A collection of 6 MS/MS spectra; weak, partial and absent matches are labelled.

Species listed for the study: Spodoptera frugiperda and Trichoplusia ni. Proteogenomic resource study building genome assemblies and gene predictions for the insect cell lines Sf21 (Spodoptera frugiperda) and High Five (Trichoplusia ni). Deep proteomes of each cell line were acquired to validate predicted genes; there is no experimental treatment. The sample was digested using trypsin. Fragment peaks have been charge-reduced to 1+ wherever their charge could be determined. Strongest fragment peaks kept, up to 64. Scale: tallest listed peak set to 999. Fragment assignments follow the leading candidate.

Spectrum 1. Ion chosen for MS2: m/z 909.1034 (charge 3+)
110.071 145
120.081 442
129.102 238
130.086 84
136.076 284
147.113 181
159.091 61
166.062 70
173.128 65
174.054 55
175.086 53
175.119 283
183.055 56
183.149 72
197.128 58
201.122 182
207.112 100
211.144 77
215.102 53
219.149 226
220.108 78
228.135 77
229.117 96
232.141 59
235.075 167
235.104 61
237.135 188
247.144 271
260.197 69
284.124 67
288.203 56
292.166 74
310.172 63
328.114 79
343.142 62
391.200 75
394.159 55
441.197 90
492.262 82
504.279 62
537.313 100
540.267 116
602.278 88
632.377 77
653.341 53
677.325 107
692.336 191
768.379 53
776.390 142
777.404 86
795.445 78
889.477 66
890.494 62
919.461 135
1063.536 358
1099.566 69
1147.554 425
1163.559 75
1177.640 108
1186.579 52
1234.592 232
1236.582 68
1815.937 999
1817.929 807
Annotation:
175.119	y(1)+ +R
492.262	y(4)+ +SMV
692.336	y(6)+ +AE
919.461	y(8)+ +NL
1147.554	y(10)+ +PM
1234.592	y(11)+ +S
237.135	b(2)+ +VH
677.325	b(6)+
776.390	b(7)+ +V
889.477	b(8)+ +I
1236.582	y(22)-NH3++
328.114	internal PDD
343.142	internal PMN
441.197	internal PDDL
540.267	internal PDDLV
110.071	H immonium
159.091	W immonium
Peptide call: VHPDDLVIDGW(+15.99)DISPMNLAESMVR [high]

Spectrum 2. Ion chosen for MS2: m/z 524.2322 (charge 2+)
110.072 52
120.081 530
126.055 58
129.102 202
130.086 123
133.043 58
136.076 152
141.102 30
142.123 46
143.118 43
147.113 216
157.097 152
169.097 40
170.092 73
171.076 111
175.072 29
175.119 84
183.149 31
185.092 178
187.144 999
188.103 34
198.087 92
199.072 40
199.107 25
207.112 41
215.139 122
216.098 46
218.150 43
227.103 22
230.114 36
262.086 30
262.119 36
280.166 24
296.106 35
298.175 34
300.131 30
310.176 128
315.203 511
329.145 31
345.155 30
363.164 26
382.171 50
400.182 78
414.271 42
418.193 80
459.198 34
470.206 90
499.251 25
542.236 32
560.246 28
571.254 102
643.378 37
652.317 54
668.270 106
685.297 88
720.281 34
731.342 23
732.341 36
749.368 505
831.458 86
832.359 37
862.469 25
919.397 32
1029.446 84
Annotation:
147.113	y(1)+ +K
310.176	y(2)+ +Y
470.206	y(3)+ +C(+57.02)
571.254	y(4)+ +T
685.297	y(5)+ +N
832.359	y(6)+ +F
919.397	y(7)+ +S
216.098	b(2)+ +QS
363.164	b(3)+ +F
129.102	y(1)-H2O+
130.086	y(1)-NH3+
668.270	y(5)-NH3+
198.087	b(2)-H2O+
199.072	b(2)-NH3+
345.155	b(3)-H2O+
459.198	b(4)-H2O+
560.246	b(5)-H2O+
720.281	b(6)-H2O+
188.103	a(2)+
120.081	F immonium
133.043	C(cam) immonium
136.076	Y immonium
Peptide call: QSFNTC(+57.02)YK [very high]

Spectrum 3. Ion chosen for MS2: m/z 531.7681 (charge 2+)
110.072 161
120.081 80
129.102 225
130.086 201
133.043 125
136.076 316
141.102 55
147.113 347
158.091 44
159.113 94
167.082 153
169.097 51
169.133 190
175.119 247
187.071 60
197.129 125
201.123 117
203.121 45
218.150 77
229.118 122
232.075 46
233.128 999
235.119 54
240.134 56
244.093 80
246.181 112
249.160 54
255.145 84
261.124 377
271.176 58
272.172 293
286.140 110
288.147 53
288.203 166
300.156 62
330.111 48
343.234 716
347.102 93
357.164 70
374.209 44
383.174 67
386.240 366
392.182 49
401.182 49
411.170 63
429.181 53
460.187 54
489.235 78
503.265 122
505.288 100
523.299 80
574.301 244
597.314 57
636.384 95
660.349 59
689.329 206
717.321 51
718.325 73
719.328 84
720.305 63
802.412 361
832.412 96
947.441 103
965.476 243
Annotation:
147.113	y(1)+ +K
246.181	y(2)+ +V
343.234	y(3)+ +P
503.265	y(4)+ +C(+57.02)
574.301	y(5)+ +A
689.329	y(6)+ +D
802.412	y(7)+ +L
965.476	y(8)+ +Y
261.124	b(2)+ +PY
374.209	b(3)+ +L
489.235	b(4)+ +D
720.305	b(6)+ +AC(+57.02)
129.102	y(1)-H2O+
130.086	y(1)-NH3+
233.128	a(2)+
169.133	internal PV-CO
187.071	internal DA
197.129	internal PV
201.123	internal LD-CO
229.118	internal LD
232.075	internal AC(+57.02)
300.156	internal LDA
347.102	internal DAC(+57.02)
392.182	internal YLD
460.187	internal LDAC(+57.02)
133.043	C(cam) immonium
136.076	Y immonium
Peptide call: PYLDAC(+57.02)PVK [very high]

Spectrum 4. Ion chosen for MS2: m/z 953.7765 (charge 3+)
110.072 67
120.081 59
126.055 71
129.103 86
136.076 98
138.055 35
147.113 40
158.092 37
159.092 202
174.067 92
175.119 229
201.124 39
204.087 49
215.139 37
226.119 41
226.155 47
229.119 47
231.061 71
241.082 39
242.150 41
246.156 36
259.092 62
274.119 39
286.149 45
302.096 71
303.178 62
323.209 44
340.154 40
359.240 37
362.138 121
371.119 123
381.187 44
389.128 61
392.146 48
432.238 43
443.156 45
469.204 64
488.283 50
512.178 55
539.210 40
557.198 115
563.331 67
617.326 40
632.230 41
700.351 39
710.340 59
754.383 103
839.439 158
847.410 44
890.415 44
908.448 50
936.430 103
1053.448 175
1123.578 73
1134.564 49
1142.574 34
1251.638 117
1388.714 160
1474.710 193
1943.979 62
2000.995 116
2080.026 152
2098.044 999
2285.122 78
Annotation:
175.119	y(1)+ +R
246.156	y(2)+ +A
359.240	y(3)+ +I
488.283	y(4)+ +E
617.326	y(5)+ +E
754.383	y(6)+ +H
1123.578	y(9)+ +QQL
1251.638	y(10)+ +Q
1388.714	y(11)+ +H
908.448	y(15)++
1943.979	y(17)+ +GA
2000.995	y(18)+ +G
2098.044	y(19)+ +P
1142.574	y(20)++ +W
231.061	b(2)+ +DD
302.096	b(3)+ +A
389.128	b(4)+ +S
158.092	y(1)-NH3+
2080.026	y(19)-H2O+
371.119	b(4)-H2O+
557.198	b(5)-H2O+
241.082	internal EE-H2O
242.150	internal LQ
259.092	internal EE
274.119	internal SW
469.204	internal PGGAGE
110.072	H immonium
159.092	W immonium
Peptide call: DDASWWPGGAGELQHQQQLHEEIAR picked at isotope +1 [very high]

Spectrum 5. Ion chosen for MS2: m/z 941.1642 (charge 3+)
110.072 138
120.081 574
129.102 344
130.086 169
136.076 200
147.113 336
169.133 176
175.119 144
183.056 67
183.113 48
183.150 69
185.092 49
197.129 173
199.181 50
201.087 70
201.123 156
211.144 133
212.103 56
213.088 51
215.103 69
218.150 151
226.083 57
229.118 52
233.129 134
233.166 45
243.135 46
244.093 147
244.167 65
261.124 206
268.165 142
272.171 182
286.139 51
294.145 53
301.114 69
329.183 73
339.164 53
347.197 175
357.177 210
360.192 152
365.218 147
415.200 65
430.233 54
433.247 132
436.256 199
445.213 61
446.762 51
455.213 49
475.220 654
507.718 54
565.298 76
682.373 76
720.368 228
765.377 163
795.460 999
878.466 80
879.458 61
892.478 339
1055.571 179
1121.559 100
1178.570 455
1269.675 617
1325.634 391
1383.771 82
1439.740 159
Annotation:
147.113	y(1)+ +K
218.150	y(2)+ +A
365.218	y(3)+ +F
183.113	y(3)++
436.256	y(4)+ +A
565.298	y(5)+ +E
765.377	y(7)+ +EA
878.466	y(8)+ +L
1121.559	y(10)+ +NE
1178.570	y(11)+ +G
1325.634	y(12)+ +F
682.373	b(6)+
795.460	b(7)+ +L
446.762	b(8)++ +P
1055.571	b(9)+ +Y
1269.675	b(11)+ +VD
129.102	y(1)-H2O+
130.086	y(1)-NH3+
201.123	y(2)-NH3+
183.150	internal PL-CO
201.087	internal EA
211.144	internal PL
215.103	internal DV
226.083	internal NE-H2O
229.118	internal DI
233.129	internal PY-CO
243.135	internal LE
244.093	internal NE
261.124	internal PY
301.114	internal GNE
339.164	internal NEL-H2O
357.177	internal NEL
360.192	internal PYV
455.213	internal PLED
475.220	internal PYVD
120.081	F immonium
136.076	Y immonium
Peptide call: KPLEDVLPYVDILFGNELEAEAFAK picked at isotope +1 [very high]

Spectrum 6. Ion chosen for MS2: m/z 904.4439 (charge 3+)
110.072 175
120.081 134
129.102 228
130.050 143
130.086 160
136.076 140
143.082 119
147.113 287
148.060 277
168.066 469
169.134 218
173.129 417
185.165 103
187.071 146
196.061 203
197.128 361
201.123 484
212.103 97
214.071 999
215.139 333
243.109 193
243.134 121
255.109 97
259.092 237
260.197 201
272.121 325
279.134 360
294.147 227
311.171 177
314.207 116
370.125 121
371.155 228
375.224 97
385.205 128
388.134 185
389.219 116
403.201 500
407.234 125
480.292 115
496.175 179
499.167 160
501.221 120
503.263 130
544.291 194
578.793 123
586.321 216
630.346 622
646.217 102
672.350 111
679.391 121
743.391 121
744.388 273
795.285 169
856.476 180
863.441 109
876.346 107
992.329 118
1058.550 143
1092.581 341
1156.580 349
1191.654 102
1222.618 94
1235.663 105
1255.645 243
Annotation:
147.113	y(1)+ +K
407.234	y(3)+ +PY
1156.580	y(9)+
578.793	y(9)++
1255.645	y(10)+ +V
259.092	b(2)+ +EE
388.134	b(3)+ +E
129.102	y(1)-H2O+
130.086	y(1)-NH3+
389.219	y(3)-H2O+
863.441	y(14)-NH3++
370.125	b(3)-H2O+
120.081	F immonium
136.076	Y immonium
Peptide call: EEEKFFVGIKDMVEWLGYTPYK picked at isotope +3 [very low]